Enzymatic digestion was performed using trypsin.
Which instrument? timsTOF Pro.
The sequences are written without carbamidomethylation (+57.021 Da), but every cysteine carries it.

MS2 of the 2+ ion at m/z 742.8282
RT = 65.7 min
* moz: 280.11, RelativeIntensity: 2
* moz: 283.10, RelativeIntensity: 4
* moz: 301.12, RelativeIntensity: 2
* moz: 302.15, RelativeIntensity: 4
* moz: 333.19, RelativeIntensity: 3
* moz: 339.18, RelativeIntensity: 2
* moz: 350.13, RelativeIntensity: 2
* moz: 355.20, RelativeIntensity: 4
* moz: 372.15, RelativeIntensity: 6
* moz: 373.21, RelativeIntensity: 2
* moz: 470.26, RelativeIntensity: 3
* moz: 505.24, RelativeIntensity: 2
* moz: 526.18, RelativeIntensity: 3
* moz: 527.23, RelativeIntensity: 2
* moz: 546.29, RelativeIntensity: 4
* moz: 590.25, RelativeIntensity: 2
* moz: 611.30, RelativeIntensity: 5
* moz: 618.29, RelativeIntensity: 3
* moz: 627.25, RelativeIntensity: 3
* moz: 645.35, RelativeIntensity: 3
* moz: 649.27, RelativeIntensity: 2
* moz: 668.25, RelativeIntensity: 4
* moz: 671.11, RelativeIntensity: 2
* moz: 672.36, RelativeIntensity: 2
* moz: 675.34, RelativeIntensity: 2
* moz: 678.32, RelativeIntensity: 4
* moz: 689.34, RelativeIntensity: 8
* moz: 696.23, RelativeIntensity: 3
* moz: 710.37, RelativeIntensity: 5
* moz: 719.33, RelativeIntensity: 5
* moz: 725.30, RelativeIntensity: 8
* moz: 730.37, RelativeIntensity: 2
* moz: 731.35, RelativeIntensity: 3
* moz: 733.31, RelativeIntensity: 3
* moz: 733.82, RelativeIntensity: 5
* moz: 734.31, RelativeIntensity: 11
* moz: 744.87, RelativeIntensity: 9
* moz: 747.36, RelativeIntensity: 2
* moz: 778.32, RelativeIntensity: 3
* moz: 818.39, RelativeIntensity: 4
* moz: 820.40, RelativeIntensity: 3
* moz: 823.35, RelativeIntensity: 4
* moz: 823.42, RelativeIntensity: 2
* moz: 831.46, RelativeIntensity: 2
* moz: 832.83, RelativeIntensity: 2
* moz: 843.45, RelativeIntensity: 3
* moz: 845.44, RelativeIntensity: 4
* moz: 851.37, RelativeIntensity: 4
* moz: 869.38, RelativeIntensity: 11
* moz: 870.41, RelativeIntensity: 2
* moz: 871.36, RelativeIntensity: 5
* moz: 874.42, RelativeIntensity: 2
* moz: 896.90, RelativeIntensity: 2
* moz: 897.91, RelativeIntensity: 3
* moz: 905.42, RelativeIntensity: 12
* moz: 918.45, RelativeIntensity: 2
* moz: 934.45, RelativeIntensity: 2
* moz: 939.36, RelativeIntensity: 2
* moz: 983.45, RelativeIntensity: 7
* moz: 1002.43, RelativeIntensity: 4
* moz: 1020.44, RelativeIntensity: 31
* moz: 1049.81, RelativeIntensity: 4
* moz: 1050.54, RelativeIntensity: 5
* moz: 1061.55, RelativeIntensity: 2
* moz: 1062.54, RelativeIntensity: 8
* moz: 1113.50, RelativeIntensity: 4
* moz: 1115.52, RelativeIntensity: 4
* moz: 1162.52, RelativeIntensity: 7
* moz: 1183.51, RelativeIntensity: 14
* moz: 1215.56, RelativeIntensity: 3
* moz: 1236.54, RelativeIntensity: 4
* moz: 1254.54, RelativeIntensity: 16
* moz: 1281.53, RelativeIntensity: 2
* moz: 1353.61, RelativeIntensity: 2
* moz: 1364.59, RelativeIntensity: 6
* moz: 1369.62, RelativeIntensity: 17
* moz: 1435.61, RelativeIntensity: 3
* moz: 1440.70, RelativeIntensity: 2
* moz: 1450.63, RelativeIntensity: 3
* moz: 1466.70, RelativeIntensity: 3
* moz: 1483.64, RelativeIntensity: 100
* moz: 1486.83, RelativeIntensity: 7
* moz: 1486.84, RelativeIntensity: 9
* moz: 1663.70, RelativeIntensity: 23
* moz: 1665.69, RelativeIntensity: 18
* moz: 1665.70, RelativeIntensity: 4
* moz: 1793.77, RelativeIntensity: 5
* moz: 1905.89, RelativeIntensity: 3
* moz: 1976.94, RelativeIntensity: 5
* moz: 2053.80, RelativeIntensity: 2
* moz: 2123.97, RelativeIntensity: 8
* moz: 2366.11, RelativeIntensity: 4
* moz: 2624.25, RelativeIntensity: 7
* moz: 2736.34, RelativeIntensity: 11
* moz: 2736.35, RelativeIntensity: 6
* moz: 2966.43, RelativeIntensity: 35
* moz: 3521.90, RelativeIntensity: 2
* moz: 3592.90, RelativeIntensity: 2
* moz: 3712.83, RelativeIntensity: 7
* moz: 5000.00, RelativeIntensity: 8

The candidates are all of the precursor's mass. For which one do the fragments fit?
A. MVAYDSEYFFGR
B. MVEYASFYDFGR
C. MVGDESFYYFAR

A, peptide MVAYDSEYFFGR. For the b and y ions, the match counts are 8 for A, 2 for B and 2 for C.

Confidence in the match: 0.99
Ion assignments: 302.15 b3+, 649.27 b6-H2O+, 689.34 y5+, 734.31 prec-NH3++, 818.39 y6+, 905.42 y7+, 1002.43 y8-H2O+, 1020.44 y8+, 1183.51 y9+, 1236.54 y10-H2O+, 1254.54 y10+, 1353.61 y11+